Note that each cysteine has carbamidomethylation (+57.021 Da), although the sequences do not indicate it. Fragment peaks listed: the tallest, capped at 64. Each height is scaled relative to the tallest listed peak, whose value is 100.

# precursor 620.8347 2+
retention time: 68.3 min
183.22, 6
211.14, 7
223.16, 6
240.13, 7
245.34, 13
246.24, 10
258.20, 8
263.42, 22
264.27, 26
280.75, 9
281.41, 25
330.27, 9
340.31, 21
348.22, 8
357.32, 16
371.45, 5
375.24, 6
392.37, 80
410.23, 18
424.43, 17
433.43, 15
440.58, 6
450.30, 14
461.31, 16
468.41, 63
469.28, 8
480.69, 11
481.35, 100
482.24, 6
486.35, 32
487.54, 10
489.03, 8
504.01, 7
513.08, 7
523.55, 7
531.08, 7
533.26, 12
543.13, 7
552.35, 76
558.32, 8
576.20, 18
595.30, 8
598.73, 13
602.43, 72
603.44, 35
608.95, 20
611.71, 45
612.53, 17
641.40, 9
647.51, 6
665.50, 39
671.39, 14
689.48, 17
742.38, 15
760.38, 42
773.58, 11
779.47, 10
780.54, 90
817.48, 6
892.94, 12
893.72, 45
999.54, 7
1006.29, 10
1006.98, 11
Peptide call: FSLIDLAGNER[+6.0201]
Estimated confidence: confident, 99%
Formula: C48[13C]6H87N15O18; Matched intensity: 46%; Protein match: Kinesin-like protein KIF2A (Kif2a, P28740); Position in protein: 452-462; Species: Mus musculus; Measured neutral mass: 1239.655 Da
Annotation:
183.22, 6 none
211.14, 7 none
223.16, 6 none
240.13, 7 none
245.34, 13 none
246.24, 10 none
258.20, 8 none
263.42, 22 none
264.27, 26 none
280.75, 9 none
281.41, 25 none
330.27, 9 b(3)-H2O
340.31, 21 none
348.22, 8 b(3)
357.32, 16 none
371.45, 5 none
375.24, 6 none
392.37, 80 none
410.23, 18 none
424.43, 17 y(3)
433.43, 15 a(4)
440.58, 6 none
450.30, 14 none
461.31, 16 b(4)
468.41, 63 none
469.28, 8 none
480.69, 11 none
481.35, 100 y(4)
482.24, 6 y(4) iso1
486.35, 32 none
487.54, 10 none
489.03, 8 none
504.01, 7 y(9)++
513.08, 7 none
523.55, 7 none
531.08, 7 none
533.26, 12 none
543.13, 7 none
552.35, 76 y(5)
558.32, 8 b(5)-H2O
576.20, 18 b(5)
595.30, 8 none
598.73, 13 none
602.43, 72 none
603.44, 35 none
608.95, 20 none
611.71, 45 parent-H2O++
612.53, 17 none
641.40, 9 none
647.51, 6 y(6)-H2O
665.50, 39 y(6)
671.39, 14 b(6)-H2O
689.48, 17 b(6)
742.38, 15 b(7)-H2O
760.38, 42 b(7)
773.58, 11 none
779.47, 10 none
780.54, 90 y(7)
817.48, 6 b(8)
892.94, 12 none
893.72, 45 y(8)
999.54, 7 none
1006.29, 10 none
1006.98, 11 none

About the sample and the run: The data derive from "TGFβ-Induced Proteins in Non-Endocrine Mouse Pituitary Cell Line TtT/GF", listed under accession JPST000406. The sample material stems from Mus musculus. Recorded for this sample: strain: TtT/GF; material: cultured cells; silac mix: vehicle (light) and SB431542 TGFβ receptor I inhibitor (heavy); fraction: fraction 4. The digestion used trypsin. Instrument = LTQ Orbitrap. Fragment tolerance: 0.5 m/z.